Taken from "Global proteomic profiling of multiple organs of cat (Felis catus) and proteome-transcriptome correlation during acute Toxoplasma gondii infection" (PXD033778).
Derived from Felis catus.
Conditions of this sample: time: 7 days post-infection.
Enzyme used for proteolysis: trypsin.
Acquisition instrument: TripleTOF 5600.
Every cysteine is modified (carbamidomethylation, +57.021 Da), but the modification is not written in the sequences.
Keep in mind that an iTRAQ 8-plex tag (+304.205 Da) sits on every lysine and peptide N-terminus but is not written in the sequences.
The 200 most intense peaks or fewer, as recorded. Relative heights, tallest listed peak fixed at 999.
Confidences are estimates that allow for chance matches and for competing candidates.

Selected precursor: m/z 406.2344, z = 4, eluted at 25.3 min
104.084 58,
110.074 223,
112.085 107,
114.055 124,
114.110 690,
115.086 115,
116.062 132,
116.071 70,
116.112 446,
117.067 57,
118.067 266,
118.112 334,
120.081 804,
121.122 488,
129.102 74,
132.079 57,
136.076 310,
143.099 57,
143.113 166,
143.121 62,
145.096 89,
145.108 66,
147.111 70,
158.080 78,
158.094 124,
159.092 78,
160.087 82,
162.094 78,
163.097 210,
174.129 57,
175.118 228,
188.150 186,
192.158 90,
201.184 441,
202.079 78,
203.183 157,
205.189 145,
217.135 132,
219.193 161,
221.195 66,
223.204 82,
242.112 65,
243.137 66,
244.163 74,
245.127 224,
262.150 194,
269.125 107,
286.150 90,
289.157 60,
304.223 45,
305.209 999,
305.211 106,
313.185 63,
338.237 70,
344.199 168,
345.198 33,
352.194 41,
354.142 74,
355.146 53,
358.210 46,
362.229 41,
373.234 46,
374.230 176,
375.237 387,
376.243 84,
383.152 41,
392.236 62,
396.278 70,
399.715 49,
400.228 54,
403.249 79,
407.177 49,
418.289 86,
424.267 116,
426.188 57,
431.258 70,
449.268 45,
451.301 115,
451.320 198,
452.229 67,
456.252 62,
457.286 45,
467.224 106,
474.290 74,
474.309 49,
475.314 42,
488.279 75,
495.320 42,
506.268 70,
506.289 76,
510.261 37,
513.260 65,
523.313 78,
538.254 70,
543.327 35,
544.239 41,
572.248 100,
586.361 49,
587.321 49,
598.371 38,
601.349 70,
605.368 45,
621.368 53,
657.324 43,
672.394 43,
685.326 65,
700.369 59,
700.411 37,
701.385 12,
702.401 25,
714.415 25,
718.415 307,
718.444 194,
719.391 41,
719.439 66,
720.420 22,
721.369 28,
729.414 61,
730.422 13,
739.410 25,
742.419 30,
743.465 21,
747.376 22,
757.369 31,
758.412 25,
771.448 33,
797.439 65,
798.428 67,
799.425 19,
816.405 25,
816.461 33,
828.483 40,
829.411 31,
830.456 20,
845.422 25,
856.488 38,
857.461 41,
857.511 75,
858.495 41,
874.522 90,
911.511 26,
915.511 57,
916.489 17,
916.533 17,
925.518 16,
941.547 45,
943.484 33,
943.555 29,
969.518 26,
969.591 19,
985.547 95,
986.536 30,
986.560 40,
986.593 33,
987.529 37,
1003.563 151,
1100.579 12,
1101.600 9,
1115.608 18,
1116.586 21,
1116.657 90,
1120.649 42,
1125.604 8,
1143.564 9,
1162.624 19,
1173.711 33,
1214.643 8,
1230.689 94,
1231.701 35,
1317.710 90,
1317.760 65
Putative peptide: SGGLERPFVLSR (0.99)
Formula: C65[13C]7H120N21[15N]O20
Calculated monoisotopic mass: 1620.9254 Da
Precursor error: -10.4 ppm
Intensity explained: 31%
Bond coverage: 11 of 11
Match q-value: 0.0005
Annotated peaks: Imm-R-NH3 = 112.085, tag reporter = 114.110, tag reporter = 116.112, tag reporter = 118.112, tag reporter = 121.122, y1-NH3 = 158.094, y1 = 175.118, y2-NH3 = 245.127, y2 = 262.150, cleaved tag = 305.211, y3-NH3 = 358.210, y3 = 375.237, y3 iso1 = 376.243, b1 = 392.236, b2-H2O = 431.258, b2 = 449.268, int. GLER = 456.252, y4 = 474.309, b3-H2O = 488.279, b3 = 506.289, b4-H2O = 601.349, y5 = 621.368, b10-NH3++ = 672.394, y6-H2O = 700.411, y6-NH3 = 701.385, y6 = 718.415, y7-NH3 = 857.511, y7 = 874.522, y8-H2O = 985.547, y8-NH3 = 986.536, y8 = 1003.563, y9 = 1116.657, y11 = 1230.689, y11 iso1 = 1231.701